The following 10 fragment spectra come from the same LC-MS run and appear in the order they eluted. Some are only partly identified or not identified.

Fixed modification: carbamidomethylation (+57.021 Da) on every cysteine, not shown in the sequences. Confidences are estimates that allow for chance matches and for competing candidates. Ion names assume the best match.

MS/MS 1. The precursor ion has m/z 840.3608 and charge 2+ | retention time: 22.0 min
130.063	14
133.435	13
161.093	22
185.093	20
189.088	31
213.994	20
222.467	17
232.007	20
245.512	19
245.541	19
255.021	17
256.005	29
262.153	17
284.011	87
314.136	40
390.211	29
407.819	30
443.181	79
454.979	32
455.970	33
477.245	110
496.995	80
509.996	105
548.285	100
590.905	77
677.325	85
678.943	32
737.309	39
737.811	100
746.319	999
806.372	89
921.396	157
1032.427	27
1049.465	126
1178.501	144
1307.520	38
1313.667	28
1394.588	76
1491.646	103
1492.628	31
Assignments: 262.15 [y2 +SR] | 390.21 [y3 +Q] | 477.25 [y4 +S] | 548.29 [y5 +A] | 677.33 [y6 +E] | 806.37 [y7 +E] | 921.40 [y8 +D] | 1049.47 [y9 +Q] | 1178.50 [y10 +E] | 1394.59 [y12 +SE] | 1491.65 [y13 +P] | 746.32 [y13^2+] | 189.09 [b2 +ST] | 1032.43 [y9-NH3] | 737.31 [y13-H2O^2+] | 737.81 [y13-NH3^2+] | 161.09 [a2] | 185.09 [int(PS)] | 314.14 [int(PSE)] | 443.18 [int(PSEE)]
Call: STPSEEQDEEASQSR, probability 0.99
PTMs: none
Chemical formula: C64H102N20O33
Explained intensity: 76%

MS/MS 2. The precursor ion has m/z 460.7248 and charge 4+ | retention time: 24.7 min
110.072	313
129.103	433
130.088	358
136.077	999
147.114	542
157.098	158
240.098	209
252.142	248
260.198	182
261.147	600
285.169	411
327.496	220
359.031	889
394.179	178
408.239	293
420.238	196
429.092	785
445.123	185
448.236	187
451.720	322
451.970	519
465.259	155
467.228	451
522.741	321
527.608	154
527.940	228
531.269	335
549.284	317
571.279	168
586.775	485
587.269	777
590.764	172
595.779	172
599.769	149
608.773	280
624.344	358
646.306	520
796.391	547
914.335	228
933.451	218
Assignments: 147.11 [y1 +K] | 260.20 [y2 +I] | 624.34 [y5 +YSN] | 796.39 [y7 +GD] | 933.45 [y8 +H] | 467.23 [y8^2+] | 595.78 [y10^2+ +QE] | 646.31 [y11^2+ +T] | 157.10 [b1 +[+43.0058]-L] | 130.09 [y1-NH3] | 522.74 [y9-H2O^2+] | 586.78 [y10-H2O^2+] | 587.27 [y10-NH3^2+] | 129.10 [a1] | 110.07 [immonium H] | 136.08 [immonium Y]
Call: [+43.0058]-LKYTTQEHGDYSNIK, probability 0.90
PTMs: carbamylation on the N-terminus
Chemical formula: C80H122N22O28
Explained intensity: 48%

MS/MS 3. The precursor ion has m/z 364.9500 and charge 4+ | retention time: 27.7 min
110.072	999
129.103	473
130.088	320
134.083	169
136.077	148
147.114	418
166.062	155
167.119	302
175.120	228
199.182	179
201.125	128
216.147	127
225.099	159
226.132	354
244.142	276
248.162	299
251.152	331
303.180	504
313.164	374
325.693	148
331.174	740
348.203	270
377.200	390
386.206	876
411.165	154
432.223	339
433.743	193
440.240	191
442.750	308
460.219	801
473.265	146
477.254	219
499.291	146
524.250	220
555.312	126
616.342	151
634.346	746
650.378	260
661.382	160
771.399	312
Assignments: 147.11 [y1 +K] | 248.16 [y2 +T] | 634.35 [y6] | 771.40 [y7 +H] | 386.21 [y7^2+] | 442.75 [y8^2+ +I] | 499.29 [y9^2+ +L] | 244.14 [b2 +RS] | 331.17 [b3 +S] | 460.22 [b4 +E] | 129.10 [y1-H2O] | 130.09 [y1-NH3] | 473.27 [y4-NH3] | 616.34 [y6-H2O] | 377.20 [y7-H2O^2+] | 433.74 [y8-H2O^2+] | 226.13 [b2-H2O] | 313.16 [b3-H2O] | 216.15 [a2] | 303.18 [a3] | 432.22 [a4] | 225.10 [int(HS)] | 251.15 [int(IH)] | 411.17 [int(HSGE)] | 110.07 [immonium H]
Call: RSSELIHSGELTK, probability 0.90
PTMs: none
Chemical formula: C61H105N19O22
Explained intensity: 77%

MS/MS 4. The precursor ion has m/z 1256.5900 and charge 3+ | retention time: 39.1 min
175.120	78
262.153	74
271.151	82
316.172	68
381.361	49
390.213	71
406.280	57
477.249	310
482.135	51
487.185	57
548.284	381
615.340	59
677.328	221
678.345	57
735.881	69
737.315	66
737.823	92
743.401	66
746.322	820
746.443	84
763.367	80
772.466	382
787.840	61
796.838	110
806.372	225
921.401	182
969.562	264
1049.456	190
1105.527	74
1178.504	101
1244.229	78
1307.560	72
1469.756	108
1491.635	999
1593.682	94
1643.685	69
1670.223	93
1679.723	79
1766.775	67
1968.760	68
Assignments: 175.12 [y1 +R] | 262.15 [y2 +S] | 390.21 [y3 +Q] | 477.25 [y4 +S] | 548.28 [y5 +A] | 677.33 [y6 +E] | 806.37 [y7 +E] | 921.40 [y8 +D] | 1049.46 [y9 +Q] | 1178.50 [y10 +E] | 1307.56 [y11 +E] | 1491.64 [y13 +PS] | 746.32 [y13^2+] | 796.84 [y14^2+ +T] | 1679.72 [y15 +S] | 737.32 [y13-H2O^2+] | 787.84 [y14-H2O^2+] | 737.82 [y13-H2O^2+ isotope]
Call: [+42.0106]-ASFVRLRVNQEELSENSSSTPSEEQDEEASQSR, probability 0.90
PTMs: acetylation on the N-terminus
Chemical formula: C152H243N47O65
Explained intensity: 67%

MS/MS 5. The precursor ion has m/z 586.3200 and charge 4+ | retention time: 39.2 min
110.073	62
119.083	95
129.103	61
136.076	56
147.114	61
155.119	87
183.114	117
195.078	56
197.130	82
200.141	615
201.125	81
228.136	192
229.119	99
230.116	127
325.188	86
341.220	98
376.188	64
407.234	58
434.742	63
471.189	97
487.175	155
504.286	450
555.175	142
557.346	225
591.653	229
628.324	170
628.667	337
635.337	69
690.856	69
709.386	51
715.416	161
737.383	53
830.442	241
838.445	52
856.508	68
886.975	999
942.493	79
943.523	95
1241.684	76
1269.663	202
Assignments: 147.11 [y1 +K] | 407.23 [y3 +PY] | 504.29 [y4 +P] | 434.74 [y7^2+ +HQV] | 838.45 [y15^2+] | 886.98 [y16^2+ +P] | 591.65 [y16^3+] | 228.14 [b2 +NL] | 341.22 [b3 +L] | 129.10 [y1-H2O] | 942.49 [y17-NH3^2+] | 200.14 [a2] | 197.13 [int(VP)] | 230.12 [int(TQ)] | 325.19 [int(QVP)] | 110.07 [immonium H] | 136.08 [immonium Y]
Call: NLLTQPASRPPMPAHQVPPYK, probability 0.90
PTMs: none
Chemical formula: C106H168N30O28S
Explained intensity: 55%

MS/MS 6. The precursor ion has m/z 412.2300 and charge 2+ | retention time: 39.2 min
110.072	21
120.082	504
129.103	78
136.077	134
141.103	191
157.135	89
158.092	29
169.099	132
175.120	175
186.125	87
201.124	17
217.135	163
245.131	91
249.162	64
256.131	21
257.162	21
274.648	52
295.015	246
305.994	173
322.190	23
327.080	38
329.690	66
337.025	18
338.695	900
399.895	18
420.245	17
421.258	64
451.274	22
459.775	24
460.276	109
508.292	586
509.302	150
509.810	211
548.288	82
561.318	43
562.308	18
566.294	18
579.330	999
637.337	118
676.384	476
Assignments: 175.12 [y1 +R] | 421.26 [y3 +FV] | 508.29 [y4 +S] | 579.33 [y5 +A] | 676.38 [y6 +P] | 338.70 [y6^2+] | 245.13 [b2 +FP] | 158.09 [y1-NH3] | 257.16 [y2-NH3] | 561.32 [y5-H2O] | 562.31 [y5-NH3] | 329.69 [y6-H2O^2+] | 217.14 [a2] | 141.10 [int(PA-CO)] | 169.10 [int(PA)] | 256.13 [int(PAS)] | 120.08 [immonium F]
Call: FPASFVR, probability 0.99
PTMs: none
Chemical formula: C40H58N10O9
Explained intensity: 71%

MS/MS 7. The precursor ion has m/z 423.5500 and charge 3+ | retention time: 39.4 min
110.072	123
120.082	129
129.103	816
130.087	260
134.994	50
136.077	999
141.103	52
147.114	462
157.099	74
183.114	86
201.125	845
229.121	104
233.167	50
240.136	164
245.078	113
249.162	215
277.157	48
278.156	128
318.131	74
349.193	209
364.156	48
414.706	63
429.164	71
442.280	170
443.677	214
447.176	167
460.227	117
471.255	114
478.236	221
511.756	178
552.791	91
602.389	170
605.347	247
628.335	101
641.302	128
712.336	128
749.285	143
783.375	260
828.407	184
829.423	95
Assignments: 147.11 [y1 +K] | 278.16 [y2 +M] | 349.19 [y3 +A] | 478.24 [y4 +E] | 641.30 [y5 +Y] | 712.34 [y6 +A] | 783.38 [y7 +A] | 129.10 [y1-H2O] | 130.09 [y1-NH3] | 460.23 [y4-H2O] | 364.16 [int(AYE)] | 136.08 [immonium Y]
Call: [+43.0058]-SNIKAAYEAMK, probability 0.99
PTMs: carbamylation on the N-terminus
Chemical formula: C54H89N15O18S
Explained intensity: 48%

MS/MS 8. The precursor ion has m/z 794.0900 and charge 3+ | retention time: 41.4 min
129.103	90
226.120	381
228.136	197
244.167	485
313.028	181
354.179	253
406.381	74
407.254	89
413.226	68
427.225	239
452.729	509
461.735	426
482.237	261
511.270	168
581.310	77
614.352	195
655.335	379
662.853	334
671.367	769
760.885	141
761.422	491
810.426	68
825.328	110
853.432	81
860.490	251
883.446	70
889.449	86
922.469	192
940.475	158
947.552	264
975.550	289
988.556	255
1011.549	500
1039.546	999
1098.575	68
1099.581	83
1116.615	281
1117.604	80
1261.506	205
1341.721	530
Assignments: 244.17 [y2 +PK] | 614.35 [y6] | 761.42 [y7 +F] | 860.49 [y8 +V] | 988.56 [y9 +Q] | 1116.62 [y10 +Q] | 1341.72 [y12 +PQ] | 671.37 [y12^2+] | 407.25 [b3 +RHI] | 655.34 [b5 +TM[+15.9949]] | 853.43 [b7 +PT] | 427.23 [b7^2+] | 940.48 [b8 +S] | 1039.55 [b9 +V] | 760.89 [b13^2+] | 810.43 [b14^2+ +V] | 129.10 [y1-H2O] | 1099.58 [y10-NH3] | 662.85 [y12-NH3^2+] | 922.47 [b8-H2O] | 461.74 [b8-H2O^2+] | 511.27 [b9-H2O^2+] | 1011.55 [a9] | 226.12 [int(PQ)] | 228.14 [int(QV)] | 354.18 [int(PQQ)] | 482.24 [int(PQQQ)] | 581.31 [int(PQQQV)]
Call: RHITM[+15.9949]PTSVPQQQVFGLAEPK, probability 0.99
PTMs: oxidation on M5
Chemical formula: C105H170N30O31S
Explained intensity: 81%

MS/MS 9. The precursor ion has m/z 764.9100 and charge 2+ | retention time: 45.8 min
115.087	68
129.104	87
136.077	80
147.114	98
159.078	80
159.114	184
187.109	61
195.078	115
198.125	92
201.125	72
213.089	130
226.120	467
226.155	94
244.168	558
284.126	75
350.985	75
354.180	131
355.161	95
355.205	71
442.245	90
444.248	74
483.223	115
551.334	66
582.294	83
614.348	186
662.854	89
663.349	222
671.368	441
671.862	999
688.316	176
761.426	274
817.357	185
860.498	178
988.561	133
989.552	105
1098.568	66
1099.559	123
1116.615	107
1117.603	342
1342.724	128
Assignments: 147.11 [y1 +K] | 244.17 [y2 +P] | 444.25 [y4 +AE] | 614.35 [y6 +GL] | 761.43 [y7 +F] | 860.50 [y8 +V] | 988.56 [y9 +Q] | 1117.60 [y10 +Q[+0.9840]] | 1342.72 [y12 +PQ] | 671.86 [y12^2+] | 187.11 [b2 +SV] | 129.10 [y1-H2O] | 355.21 [y3-H2O] | 662.85 [y12-H2O^2+] | 663.35 [y12-NH3^2+] | 159.11 [a2] | 198.13 [int(PQ-CO)] | 226.12 [int(PQ)] | 355.16 [int(PQQ[+0.9840])] | 483.22 [int(PQQ[+0.9840]Q)] | 582.29 [int(PQQ[+0.9840]QV)]
Call: SVPQQ[+0.9840]QVFGLAEPK, probability 0.60; else SVPQ[+0.9840]QQVFGLAEPK, probability 0.30; else SVPQQQ[+0.9840]VFGLAEPK, probability 0.10

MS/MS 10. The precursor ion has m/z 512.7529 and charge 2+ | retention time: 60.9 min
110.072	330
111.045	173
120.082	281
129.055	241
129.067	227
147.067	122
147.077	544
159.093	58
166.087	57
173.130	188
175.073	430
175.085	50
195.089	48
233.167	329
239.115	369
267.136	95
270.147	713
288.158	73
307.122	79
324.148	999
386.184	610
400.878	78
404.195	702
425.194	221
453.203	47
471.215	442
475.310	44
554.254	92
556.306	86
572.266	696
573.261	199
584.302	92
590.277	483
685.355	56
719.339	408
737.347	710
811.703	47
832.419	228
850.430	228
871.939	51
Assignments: 166.09 [y1 +F] | 267.14 [y2 +T] | 404.20 [y3 +H] | 590.28 [y4 +W] | 737.35 [y5 +F] | 850.43 [y6 +L] | 175.07 [b2 +SS] | 288.16 [b3 +L] | 386.18 [y3-H2O] | 572.27 [y4-H2O] | 719.34 [y5-H2O] | 832.42 [y6-H2O] | 270.15 [b3-H2O] | 147.08 [a2] | 239.12 [int(HT)] | 324.15 [int(WH)] | 425.19 [int(WHT)] | 471.22 [int(FWH)] | 584.30 [int(LFWH)] | 110.07 [immonium H] | 120.08 [immonium F] | 159.09 [immonium W]
Call: SSLFWHTF, probability 0.99
PTMs: none
Chemical formula: C51H65N11O12
Explained intensity: 80%

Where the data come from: The origin of the sample is Homo sapiens. The experiment used HCD for fragmentation.